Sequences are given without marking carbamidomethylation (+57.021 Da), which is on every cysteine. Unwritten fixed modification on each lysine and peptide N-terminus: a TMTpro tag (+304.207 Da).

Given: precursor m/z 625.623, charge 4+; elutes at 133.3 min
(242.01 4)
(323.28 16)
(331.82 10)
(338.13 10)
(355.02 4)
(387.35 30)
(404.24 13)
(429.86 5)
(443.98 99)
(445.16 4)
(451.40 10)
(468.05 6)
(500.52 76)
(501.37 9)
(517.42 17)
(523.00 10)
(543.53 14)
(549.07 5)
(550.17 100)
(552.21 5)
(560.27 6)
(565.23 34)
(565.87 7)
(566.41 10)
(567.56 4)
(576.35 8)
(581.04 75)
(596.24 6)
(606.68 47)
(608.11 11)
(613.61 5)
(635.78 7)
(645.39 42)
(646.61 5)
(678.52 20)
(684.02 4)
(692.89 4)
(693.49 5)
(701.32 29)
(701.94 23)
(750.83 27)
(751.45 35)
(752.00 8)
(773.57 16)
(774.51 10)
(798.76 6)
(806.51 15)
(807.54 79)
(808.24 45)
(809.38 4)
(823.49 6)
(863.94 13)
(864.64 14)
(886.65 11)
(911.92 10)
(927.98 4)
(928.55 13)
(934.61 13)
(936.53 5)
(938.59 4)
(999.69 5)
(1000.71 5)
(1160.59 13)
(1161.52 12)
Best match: VLQQLLVLQPEQQLNIYR [confident]
PTMs: only the fixed ones; Intensity explained: 68%; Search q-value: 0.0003; Protein's organism: Mus musculus; Neutral mass: 2498.463 Da; Order taken from the database: P10-E11, Y17-R18
Peak identities:
(242.01 4) (unassigned)
(323.28 16) (b3²⁺)
(331.82 10) (unassigned)
(338.13 10) (y2)
(355.02 4) (unassigned)
(387.35 30) (b4²⁺)
(404.24 13) (b1)
(429.86 5) (unassigned)
(443.98 99) (b5²⁺)
(445.16 4) (unassigned)
(451.40 10) (y3)
(468.05 6) (y7²⁺)
(500.52 76) (b6²⁺)
(501.37 9) (unassigned)
(517.42 17) (b2)
(523.00 10) (unassigned)
(543.53 14) (unassigned)
(549.07 5) (unassigned)
(550.17 100) (b7²⁺)
(552.21 5) (unassigned)
(560.27 6) (unassigned)
(565.23 34) (y4)
(565.87 7) (unassigned)
(566.41 10) (unassigned)
(567.56 4) (unassigned)
(576.35 8) (unassigned)
(581.04 75) (y9²⁺)
(596.24 6) (unassigned)
(606.68 47) (b8²⁺)
(608.11 11) (unassigned)
(613.61 5) (unassigned)
(635.78 7) (unassigned)
(645.39 42) (unassigned)
(646.61 5) (unassigned)
(678.52 20) (y5)
(684.02 4) (unassigned)
(692.89 4) (unassigned)
(693.49 5) (unassigned)
(701.32 29) (y11²⁺)
(701.94 23) (unassigned)
(750.83 27) (y12²⁺)
(751.45 35) (unassigned)
(752.00 8) (unassigned)
(773.57 16) (b4)
(774.51 10) (b4 iso1)
(798.76 6) (unassigned)
(806.51 15) (y6)
(807.54 79) (y13²⁺)
(808.24 45) (unassigned)
(809.38 4) (unassigned)
(823.49 6) (unassigned)
(863.94 13) (y14²⁺)
(864.64 14) (unassigned)
(886.65 11) (b5)
(911.92 10) (b13²⁺)
(927.98 4) (y15²⁺)
(928.55 13) (unassigned)
(934.61 13) (y7)
(936.53 5) (unassigned)
(938.59 4) (unassigned)
(999.69 5) (b6)
(1000.71 5) (unassigned)
(1160.59 13) (y9)
(1161.52 12) (unassigned)

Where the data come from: The sample analysed here came from Mus musculus. Proteins were digested with trypsin. Note that the data were acquired on Orbitrap Eclipse with CID fragmentation. Fragments were measured at unit resolution, so match them within 0.5 m/z.